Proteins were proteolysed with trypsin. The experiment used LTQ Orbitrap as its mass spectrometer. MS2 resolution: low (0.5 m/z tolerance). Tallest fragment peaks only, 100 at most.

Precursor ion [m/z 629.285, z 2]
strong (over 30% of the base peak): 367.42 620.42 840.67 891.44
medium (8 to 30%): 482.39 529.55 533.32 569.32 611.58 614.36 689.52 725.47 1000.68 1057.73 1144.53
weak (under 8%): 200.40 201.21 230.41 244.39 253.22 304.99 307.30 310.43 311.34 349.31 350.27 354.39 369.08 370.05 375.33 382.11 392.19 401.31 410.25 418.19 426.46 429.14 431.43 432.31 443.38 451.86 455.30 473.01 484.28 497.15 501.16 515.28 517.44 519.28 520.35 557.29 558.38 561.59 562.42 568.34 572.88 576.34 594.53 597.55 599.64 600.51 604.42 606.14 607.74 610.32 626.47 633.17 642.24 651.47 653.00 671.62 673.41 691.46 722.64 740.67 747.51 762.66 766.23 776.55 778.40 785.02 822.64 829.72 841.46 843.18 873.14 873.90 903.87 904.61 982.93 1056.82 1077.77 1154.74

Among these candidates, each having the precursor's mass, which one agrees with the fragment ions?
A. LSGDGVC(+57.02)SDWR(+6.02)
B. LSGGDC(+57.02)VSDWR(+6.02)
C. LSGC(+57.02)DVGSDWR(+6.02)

Best fit: C

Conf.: 0.99
Assigned peaks: 350.27 y2-NH3, 367.42 y2, 418.19 b4, 482.39 y3, 515.28 b5-H2O, 529.55 y9++, 533.32 b5, 569.32 y4, 604.42 a6, 614.36 b6-H2O, 620.42 parent-H2O++, 689.52 b7, 725.47 y6, 776.55 b8, 840.67 y7, 891.44 b9, 1000.68 y8, 1057.73 y9, 1144.53 y10